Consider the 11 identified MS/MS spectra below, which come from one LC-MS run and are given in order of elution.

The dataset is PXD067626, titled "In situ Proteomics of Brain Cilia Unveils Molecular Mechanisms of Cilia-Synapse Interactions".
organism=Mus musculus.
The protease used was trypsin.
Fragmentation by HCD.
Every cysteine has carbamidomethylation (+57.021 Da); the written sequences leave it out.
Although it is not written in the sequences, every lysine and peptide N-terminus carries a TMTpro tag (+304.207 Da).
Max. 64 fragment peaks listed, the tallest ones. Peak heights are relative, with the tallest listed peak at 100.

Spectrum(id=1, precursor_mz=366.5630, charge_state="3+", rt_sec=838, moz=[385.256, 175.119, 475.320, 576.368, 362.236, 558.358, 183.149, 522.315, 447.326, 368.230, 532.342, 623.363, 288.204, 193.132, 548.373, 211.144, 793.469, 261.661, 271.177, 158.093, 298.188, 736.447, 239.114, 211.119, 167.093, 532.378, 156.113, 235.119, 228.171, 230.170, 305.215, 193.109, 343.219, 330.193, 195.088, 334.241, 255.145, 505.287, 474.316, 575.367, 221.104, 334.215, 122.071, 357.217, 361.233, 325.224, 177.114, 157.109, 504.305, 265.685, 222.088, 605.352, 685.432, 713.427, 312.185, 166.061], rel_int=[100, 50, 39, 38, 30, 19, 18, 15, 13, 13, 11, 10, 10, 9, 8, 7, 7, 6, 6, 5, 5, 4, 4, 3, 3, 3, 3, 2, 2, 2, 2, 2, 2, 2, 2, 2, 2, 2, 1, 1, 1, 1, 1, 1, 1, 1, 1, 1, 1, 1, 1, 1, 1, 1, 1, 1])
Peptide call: GLTHPIR
ID confidence: near certain
Peak labels: y1-H2O+ = 157.109, y1-NH3+ = 158.093, y1+ = 175.119, int(PI-CO) = 183.149, y3++ = 193.132, int(TH-CO) = 211.119, int(PI) = 211.144, int(TH-H2O) = 221.104, int(HP) = 235.119, int(TH) = 239.114, y4++ = 261.661, y2-NH3+ = 271.177, y2+ = 288.204, intact tag = 305.215, y5++ = 312.185, a1+ = 334.241, b4++ = 357.217, b1+ = 362.236, y3-NH3+ = 368.230, y3+ = 385.256, a2+ = 447.326, b2+ = 475.320, y4-H2O+ = 504.305, y4-NH3+ = 505.287, y4+ = 522.315, a3+ = 548.373, b3-H2O+ = 558.358, b3+ = 576.368, y5-H2O+ = 605.352, y5+ = 623.363, a4+ = 685.432, b4+ = 713.427, y6+ = 736.447

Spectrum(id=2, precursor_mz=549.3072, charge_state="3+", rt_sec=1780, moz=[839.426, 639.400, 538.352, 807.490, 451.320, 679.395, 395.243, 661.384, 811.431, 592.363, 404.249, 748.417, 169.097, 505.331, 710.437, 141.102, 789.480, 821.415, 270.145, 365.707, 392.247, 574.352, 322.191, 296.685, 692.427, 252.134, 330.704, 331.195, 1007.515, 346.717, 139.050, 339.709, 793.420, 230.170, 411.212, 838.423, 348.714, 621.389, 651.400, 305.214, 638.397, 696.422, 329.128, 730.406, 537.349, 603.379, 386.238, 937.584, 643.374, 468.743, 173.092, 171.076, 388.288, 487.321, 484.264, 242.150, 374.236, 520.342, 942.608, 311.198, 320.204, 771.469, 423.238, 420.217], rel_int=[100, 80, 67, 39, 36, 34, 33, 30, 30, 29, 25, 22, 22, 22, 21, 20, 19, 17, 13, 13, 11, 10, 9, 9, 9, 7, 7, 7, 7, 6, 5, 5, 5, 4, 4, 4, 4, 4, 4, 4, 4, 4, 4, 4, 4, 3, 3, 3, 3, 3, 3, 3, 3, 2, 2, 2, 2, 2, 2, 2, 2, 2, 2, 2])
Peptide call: SLSSCPATSK
ID confidence: near certain
Peak labels: int(PA-CO) = 141.102, int(PA) = 169.097, int(AT) = 173.092, int(PAT-H2O) = 252.134, int(PAT) = 270.145, intact tag = 305.214, y3-H2O++ = 311.198, y3++ = 320.204, int(CPA) = 329.128, y4-H2O++ = 346.717, b1+ = 392.247, y5-H2O++ = 395.243, y5++ = 404.249, y1+ = 451.320, y6++ = 484.264, b2-H2O+ = 487.321, b2+ = 505.331, y2-H2O+ = 520.342, y2+ = 538.352, b3-H2O+ = 574.352, b3+ = 592.363, y3-H2O+ = 621.389, y3+ = 639.400, a4+ = 651.400, b4-H2O+ = 661.384, b4+ = 679.395, y4-H2O+ = 692.427, y4+ = 710.437, y5-H2O+ = 789.480, y5+ = 807.490, a5+ = 811.431, b5-H2O+ = 821.415, b5+ = 839.426, b7+ = 1007.515

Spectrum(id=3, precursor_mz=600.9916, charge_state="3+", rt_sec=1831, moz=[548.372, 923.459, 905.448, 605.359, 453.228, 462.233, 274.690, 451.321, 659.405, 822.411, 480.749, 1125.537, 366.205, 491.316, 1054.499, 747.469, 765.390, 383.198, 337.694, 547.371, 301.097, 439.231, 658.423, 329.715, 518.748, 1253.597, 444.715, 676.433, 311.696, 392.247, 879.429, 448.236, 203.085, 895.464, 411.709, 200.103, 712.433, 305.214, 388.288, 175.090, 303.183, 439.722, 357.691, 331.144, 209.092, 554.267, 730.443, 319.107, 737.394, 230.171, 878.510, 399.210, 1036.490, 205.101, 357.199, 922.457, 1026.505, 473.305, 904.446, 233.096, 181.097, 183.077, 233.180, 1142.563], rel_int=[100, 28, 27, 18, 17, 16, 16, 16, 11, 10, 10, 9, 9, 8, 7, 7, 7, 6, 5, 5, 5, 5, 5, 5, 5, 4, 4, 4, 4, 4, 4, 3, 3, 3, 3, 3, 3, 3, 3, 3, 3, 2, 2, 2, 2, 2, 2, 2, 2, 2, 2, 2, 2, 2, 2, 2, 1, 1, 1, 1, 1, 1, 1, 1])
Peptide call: SVNCGTMAQPK
ID confidence: near certain
Peak labels: int(MA-CO) = 175.090, int(AQ) = 200.103, int(MA) = 203.085, int(TM-CO) = 205.101, int(TM) = 233.096, y2++ = 274.690, int(CGT-H2O) = 301.097, intact tag = 305.214, int(CGT) = 319.107, int(MAQ) = 331.144, b1+ = 392.247, y1+ = 451.321, b2-H2O+ = 473.305, b2+ = 491.316, y2+ = 548.372, b3+ = 605.359, y3-H2O+ = 658.423, y3-NH3+ = 659.405, y3+ = 676.433, y4-NH3+ = 730.443, a4+ = 737.394, y4+ = 747.469, b4+ = 765.390, b5+ = 822.411, y5+ = 878.510, a6+ = 895.464, b6-H2O+ = 905.448, b6+ = 923.459, a7+ = 1026.505, b7-H2O+ = 1036.490, b7+ = 1054.499, b8+ = 1125.537, b9+ = 1253.597

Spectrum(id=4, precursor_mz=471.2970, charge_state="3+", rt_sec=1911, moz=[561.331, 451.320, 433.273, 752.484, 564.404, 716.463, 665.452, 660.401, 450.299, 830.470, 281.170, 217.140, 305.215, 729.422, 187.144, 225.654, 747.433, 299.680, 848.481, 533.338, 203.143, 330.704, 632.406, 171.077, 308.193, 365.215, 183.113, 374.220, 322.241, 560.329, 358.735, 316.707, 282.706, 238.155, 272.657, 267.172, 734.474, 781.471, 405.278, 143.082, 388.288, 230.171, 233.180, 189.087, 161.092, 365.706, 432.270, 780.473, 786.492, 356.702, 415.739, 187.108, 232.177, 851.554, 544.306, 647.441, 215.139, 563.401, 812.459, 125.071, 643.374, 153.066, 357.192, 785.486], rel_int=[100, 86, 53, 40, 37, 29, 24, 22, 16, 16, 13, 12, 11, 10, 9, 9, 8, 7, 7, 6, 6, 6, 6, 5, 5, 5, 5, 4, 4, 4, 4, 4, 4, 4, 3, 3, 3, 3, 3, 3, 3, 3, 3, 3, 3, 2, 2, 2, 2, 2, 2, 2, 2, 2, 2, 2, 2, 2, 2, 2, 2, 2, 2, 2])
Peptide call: QQVSTLK
ID confidence: near certain
Peak labels: int(ST-CO) = 161.092, int(ST-H2O) = 171.077, int(VS) = 187.108, int(TL-CO) = 187.144, int(ST) = 189.087, int(TL) = 215.139, y2++ = 282.706, intact tag = 305.215, a1+ = 405.278, b1+ = 433.273, y1+ = 451.320, a2+ = 533.338, b2-NH3+ = 544.306, b2+ = 561.331, y2+ = 564.404, a3+ = 632.406, b3-NH3+ = 643.374, y3-H2O+ = 647.441, b3+ = 660.401, y3+ = 665.452, b4-H2O+ = 729.422, y4-H2O+ = 734.474, b4+ = 747.433, y4+ = 752.484, b5-H2O+ = 830.470, b5+ = 848.481, y5+ = 851.554

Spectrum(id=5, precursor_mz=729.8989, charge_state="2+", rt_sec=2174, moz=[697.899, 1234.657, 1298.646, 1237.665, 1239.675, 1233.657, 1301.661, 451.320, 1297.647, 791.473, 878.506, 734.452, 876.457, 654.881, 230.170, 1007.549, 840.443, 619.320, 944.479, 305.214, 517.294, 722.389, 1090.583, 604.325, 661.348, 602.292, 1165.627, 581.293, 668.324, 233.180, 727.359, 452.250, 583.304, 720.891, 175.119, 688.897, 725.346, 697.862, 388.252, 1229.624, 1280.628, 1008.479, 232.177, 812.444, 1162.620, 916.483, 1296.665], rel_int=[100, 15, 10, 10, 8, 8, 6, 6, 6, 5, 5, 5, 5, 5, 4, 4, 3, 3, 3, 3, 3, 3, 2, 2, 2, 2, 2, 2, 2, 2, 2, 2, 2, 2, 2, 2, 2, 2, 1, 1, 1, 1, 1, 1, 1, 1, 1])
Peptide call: M[Oxidation]ESGPWK
ID confidence: very likely
Peak labels: intact tag = 305.214, y1+ = 451.320, b1+ = 452.250, b2-CH4SO+ = 517.294, b2+ = 581.293, b3-CH4SO+ = 604.325, b4-CH4SO+ = 661.348, b3+ = 668.324, p-CH4SO++ = 697.899, p-H2O++ = 720.891, b4+ = 725.346, y3+ = 734.452, y4+ = 791.473, y5+ = 878.506, b6-CH4SO+ = 944.479, y6+ = 1007.549, b6+ = 1008.479
Likely also present: YDSGIPPYSR/2 at m/z 729.88, with y1+ = 175.119, b2+ = 583.304, y5+ = 619.320, b4+ = 727.359, b5+ = 840.443, y8+ = 876.457

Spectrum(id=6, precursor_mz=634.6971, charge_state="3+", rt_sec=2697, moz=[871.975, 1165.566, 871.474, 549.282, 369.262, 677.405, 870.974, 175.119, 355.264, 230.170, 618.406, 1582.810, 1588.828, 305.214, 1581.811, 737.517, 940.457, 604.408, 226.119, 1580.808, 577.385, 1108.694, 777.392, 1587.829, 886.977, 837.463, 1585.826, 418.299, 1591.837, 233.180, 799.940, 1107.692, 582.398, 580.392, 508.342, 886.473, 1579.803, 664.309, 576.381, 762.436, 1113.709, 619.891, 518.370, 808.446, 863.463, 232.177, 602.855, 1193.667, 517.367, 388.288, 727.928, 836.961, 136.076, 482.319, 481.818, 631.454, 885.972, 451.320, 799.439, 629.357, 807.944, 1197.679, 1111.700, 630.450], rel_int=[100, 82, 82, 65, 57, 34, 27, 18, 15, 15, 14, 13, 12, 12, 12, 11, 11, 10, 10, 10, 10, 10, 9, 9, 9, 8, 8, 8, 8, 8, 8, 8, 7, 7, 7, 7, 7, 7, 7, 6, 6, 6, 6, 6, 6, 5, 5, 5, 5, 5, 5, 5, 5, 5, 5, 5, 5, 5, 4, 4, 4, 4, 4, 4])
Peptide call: KPQYLDTCIR
ID confidence: near certain
Peak labels: immonium Y = 136.076, y1+ = 175.119, intact tag = 305.214, b1++ = 369.262, b3++ = 481.818, b3++ isotope = 482.319, y4+ = 549.282, b5++ = 619.891, y5+ = 664.309, b6++ = 677.405, b7++ = 727.928, b1+ = 737.517, y6+ = 777.392, b8++ = 807.944, b8++ isotope = 808.446, y7+ = 940.457, y9+ = 1165.566

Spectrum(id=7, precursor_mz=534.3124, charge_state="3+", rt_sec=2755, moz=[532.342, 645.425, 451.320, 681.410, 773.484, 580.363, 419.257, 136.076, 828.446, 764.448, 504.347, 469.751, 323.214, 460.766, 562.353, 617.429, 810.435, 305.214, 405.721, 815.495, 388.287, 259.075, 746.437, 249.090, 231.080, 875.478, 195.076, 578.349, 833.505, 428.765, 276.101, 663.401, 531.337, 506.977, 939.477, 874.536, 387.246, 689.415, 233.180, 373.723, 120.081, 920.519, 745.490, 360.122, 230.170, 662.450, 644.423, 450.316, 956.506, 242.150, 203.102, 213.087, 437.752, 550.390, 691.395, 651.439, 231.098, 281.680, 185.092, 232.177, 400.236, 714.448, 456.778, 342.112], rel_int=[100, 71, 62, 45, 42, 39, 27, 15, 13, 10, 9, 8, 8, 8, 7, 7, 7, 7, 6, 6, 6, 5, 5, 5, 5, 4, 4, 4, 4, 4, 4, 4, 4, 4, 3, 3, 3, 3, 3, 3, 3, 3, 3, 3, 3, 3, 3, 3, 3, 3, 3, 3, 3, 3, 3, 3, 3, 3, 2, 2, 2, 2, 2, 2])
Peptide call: NLLQM[Oxidation]TEK
ID confidence: near certain
Peak labels: int(TE-CO) = 203.102, int(TE-H2O) = 213.087, int(M[Oxidation]T-H2O) = 231.080, int(TE) = 231.098, int(LQ) = 242.150, int(M[Oxidation]T) = 249.090, int(QM[Oxidation]) = 276.101, y2-H2O++ = 281.680, intact tag = 305.214, y4-H2O++ = 405.721, b1+ = 419.257, y1+ = 451.320, y5-H2O++ = 469.751, a2+ = 504.347, b2+ = 532.342, y2-H2O+ = 562.353, y2+ = 580.363, a3+ = 617.429, b3+ = 645.425, y3-H2O+ = 663.401, y3+ = 681.410, a4+ = 745.490, y4-CH4SO+ = 764.448, b4+ = 773.484, y4-H2O+ = 810.435, y4+ = 828.446, b5+ = 920.519, y5-NH3+ = 939.477, y5+ = 956.506

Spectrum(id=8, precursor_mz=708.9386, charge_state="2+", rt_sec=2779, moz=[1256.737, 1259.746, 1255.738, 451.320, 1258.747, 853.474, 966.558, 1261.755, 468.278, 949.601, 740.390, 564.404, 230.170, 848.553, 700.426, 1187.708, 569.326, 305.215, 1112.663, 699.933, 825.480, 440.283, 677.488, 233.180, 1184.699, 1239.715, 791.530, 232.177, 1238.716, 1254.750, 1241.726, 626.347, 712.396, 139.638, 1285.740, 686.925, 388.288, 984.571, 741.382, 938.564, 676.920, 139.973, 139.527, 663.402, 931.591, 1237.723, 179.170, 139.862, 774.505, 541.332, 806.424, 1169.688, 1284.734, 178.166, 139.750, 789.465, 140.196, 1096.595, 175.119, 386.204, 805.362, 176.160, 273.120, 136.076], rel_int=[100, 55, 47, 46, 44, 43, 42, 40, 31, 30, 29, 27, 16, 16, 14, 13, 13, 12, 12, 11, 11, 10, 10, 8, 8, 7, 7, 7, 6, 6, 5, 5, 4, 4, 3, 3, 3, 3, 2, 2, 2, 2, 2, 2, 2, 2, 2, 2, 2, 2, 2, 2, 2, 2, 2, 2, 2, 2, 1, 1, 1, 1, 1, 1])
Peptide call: YTGNIIK
ID confidence: near certain
Peak labels: immonium Y = 136.076, int(TGN) = 273.120, intact tag = 305.215, int(TGNI) = 386.204, a1+ = 440.283, y1+ = 451.320, b1+ = 468.278, a2+ = 541.332, y2+ = 564.404, b2+ = 569.326, b3+ = 626.347, y3+ = 677.488, p-H2O++ = 699.933, p-NH3++ = 700.426, a4+ = 712.396, b4+ = 740.390, y4-NH3+ = 774.505, y4+ = 791.530, a5+ = 825.480, y5+ = 848.553, b5+ = 853.474, y6-H2O+ = 931.591, a6+ = 938.564, y6+ = 949.601, b6+ = 966.558

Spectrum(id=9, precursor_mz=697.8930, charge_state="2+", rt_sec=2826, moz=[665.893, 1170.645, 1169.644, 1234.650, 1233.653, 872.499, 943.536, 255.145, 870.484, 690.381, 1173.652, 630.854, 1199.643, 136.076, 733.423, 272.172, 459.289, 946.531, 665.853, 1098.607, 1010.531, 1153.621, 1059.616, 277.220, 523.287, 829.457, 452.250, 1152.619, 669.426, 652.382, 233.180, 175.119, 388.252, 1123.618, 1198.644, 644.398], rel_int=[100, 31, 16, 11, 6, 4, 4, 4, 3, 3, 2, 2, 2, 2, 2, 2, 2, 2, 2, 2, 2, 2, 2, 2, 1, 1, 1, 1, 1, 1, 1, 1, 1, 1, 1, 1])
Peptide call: M[Oxidation]APLYNLPR
ID confidence: very likely
Peak labels: immonium Y = 136.076, y1+ = 175.119, y2-NH3+ = 255.145, y2+ = 272.172, b1+ = 452.250, b2-CH4SO+ = 459.289, b2+ = 523.287, p-CH4SO++ = 665.893, b4-CH4SO+ = 669.426, b4+ = 733.423, y7+ = 872.499, y8+ = 943.536, b6-CH4SO+ = 946.531, b6+ = 1010.531, b7-CH4SO+ = 1059.616, b7+ = 1123.618

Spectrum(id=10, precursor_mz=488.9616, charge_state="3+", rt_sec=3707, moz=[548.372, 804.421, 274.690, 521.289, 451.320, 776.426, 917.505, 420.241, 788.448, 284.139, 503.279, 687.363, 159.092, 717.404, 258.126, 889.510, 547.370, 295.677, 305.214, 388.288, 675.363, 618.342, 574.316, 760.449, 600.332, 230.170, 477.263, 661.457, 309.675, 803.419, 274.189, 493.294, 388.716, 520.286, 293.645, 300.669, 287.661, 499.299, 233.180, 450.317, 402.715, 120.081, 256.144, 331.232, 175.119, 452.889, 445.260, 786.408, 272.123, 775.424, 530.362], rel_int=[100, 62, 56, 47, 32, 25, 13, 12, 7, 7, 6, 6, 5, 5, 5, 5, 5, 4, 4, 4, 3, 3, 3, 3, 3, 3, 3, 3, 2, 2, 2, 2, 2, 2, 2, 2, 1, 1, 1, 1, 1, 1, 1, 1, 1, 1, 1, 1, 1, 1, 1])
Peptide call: DTPWLPK
ID confidence: near certain
Peak labels: immonium W = 159.092, int(PW-CO) = 256.144, y2++ = 274.690, int(PW) = 284.139, intact tag = 305.214, y3++ = 331.232, b1+ = 420.241, y1+ = 451.320, a2+ = 493.294, b2-H2O+ = 503.279, b2+ = 521.289, y2-H2O+ = 530.362, y2+ = 548.372, b3-H2O+ = 600.332, b3+ = 618.342, y3+ = 661.457, a4+ = 776.426, b4-H2O+ = 786.408, b4+ = 804.421, a5+ = 889.510, b5+ = 917.505

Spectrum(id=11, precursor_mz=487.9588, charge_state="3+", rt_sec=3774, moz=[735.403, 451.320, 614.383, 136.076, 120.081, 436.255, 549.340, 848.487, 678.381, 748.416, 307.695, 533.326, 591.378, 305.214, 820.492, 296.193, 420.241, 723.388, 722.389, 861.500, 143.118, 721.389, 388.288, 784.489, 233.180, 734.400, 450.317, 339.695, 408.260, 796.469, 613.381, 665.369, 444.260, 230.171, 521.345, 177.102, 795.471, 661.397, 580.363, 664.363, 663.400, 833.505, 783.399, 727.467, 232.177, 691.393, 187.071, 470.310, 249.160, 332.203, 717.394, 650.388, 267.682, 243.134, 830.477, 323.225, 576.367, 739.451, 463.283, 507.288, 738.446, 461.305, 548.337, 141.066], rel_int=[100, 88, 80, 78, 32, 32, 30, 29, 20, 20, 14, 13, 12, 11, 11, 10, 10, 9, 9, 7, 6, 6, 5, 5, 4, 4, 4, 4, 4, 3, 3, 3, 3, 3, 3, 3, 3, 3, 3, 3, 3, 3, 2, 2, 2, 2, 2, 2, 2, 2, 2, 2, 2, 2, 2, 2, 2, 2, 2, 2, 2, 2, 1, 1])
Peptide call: MIEGLYK
ID confidence: near certain
Peak labels: immonium Y = 136.076, int(EG) = 187.071, int(IE) = 243.134, intact tag = 305.214, y2++ = 307.695, a1+ = 408.260, b1+ = 436.255, y1+ = 451.320, a2+ = 521.345, b2+ = 549.340, y2+ = 614.383, a3+ = 650.388, b3+ = 678.381, b4-H2O+ = 717.394, y3+ = 727.467, b4+ = 735.403, y4+ = 784.489, a5+ = 820.492, b5-H2O+ = 830.477, b5+ = 848.487